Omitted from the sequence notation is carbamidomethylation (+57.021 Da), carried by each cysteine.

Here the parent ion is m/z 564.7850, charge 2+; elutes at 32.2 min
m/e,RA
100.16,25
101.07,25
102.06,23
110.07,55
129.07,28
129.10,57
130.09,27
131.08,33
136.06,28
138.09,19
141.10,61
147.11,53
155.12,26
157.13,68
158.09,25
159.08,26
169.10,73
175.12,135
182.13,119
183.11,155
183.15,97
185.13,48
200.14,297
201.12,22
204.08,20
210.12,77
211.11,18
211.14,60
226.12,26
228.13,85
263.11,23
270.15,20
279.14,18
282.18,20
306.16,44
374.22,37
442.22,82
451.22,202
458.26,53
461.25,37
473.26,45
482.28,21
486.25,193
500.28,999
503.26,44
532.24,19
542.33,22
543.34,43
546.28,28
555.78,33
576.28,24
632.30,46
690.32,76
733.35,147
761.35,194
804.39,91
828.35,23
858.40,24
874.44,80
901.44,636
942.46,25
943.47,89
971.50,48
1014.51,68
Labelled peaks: 175.12 (y1 +R), 374.22 (y4 +AGA), 503.26 (y5 +E), 632.30 (y6 +E), 733.35 (y7 +T), 804.39 (y8 +A), 901.44 (y9 +P), 451.22 (y9(2+)), 228.13 (b2 +QV), 158.09 (y1-NH3), 442.22 (y9-H2O(2+)), 210.12 (b2-H2O), 211.11 (b2-NH3), 101.07 (a1), 200.14 (a2), 555.78 (p-H2O(2+)), 270.15 (int PAT), 102.06 (imm E)
Likeliest peptide: QVPATEEAGAR
Probability correct: 99%
Not ruled out: n/a
Elemental formula: C46H77N15O18
Calculated monoisotopic mass: 1127.5571 Da
Protein's organism: Gallus gallus
Neutral mass: 1127.555 Da
Probable co-eluting peptide: SAPLANDSQAR, 2+, precursor 565.28. Ions: 159.08 (b2), 461.25 (y4), 576.28 (y5), 690.32 (y6), 761.35 (y7), 874.44 (y8), 971.50 (y9)

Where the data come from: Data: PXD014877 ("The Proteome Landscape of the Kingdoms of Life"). The peptides come from proteins digested with trypsin. Instrument = Q Exactive; fragmentation = HCD.